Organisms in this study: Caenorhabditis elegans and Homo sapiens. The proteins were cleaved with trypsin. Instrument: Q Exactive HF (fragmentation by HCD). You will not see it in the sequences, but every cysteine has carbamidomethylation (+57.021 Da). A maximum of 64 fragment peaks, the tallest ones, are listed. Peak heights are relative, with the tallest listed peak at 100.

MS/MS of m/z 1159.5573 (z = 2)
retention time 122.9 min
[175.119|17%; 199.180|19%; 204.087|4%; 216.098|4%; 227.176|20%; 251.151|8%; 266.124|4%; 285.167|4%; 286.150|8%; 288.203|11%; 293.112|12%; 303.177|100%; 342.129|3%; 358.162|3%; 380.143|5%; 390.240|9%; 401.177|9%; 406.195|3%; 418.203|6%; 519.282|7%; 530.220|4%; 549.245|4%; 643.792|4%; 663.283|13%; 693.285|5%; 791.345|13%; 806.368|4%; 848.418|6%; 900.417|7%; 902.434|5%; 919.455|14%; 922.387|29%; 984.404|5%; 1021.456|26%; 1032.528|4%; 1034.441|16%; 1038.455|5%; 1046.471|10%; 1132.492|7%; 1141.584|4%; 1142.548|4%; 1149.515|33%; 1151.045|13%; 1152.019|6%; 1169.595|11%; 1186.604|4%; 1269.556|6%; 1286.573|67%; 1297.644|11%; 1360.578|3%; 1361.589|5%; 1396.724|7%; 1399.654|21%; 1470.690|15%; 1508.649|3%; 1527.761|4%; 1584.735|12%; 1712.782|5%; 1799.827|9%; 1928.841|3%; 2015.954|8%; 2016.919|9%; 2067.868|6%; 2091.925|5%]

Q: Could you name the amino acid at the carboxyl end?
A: Arginine, symbol R.

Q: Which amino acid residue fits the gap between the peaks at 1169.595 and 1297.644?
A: Subtraction gives 128.049, which matches the residue mass of glutamine (Q) (128.059).

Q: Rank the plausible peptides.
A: LIYESQNAIHQVMQNMDQR
Estimated probability: 99%

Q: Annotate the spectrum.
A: y1+ at 175.119 | a2+ at 199.180 | int SQ at 216.098 | b2+ at 227.176 | int IH at 251.151 | int HQ at 266.124 | y2-H2O+ at 285.167 | y2-NH3+ at 286.150 | int YE at 293.112 | y2+ at 303.177 | int YES at 380.143 | b3+ at 390.240 | y3-NH3+ at 401.177 | int IYE at 406.195 | y3+ at 418.203 | b4+ at 519.282 | y4+ at 549.245 | y10++ at 643.792 | y5+ at 663.283 | y6+ at 791.345 | b7+ at 848.418 | y15++ at 900.417 | b8-NH3+ at 902.434 | b8+ at 919.455 | y7+ at 922.387 | y8+ at 1021.456 | b9+ at 1032.528 | y17++ at 1046.471 | y9-NH3+ at 1132.492 | y9+ at 1149.515 | prec-NH3++ at 1151.045 | b10+ at 1169.595 | y10-NH3+ at 1269.556 | y10+ at 1286.573 | b11+ at 1297.644 | b12+ at 1396.724 | y11+ at 1399.654 | y12+ at 1470.690 | b13+ at 1527.761 | y13+ at 1584.735 | y14+ at 1712.782 | y15+ at 1799.827 | y17+ at 2091.925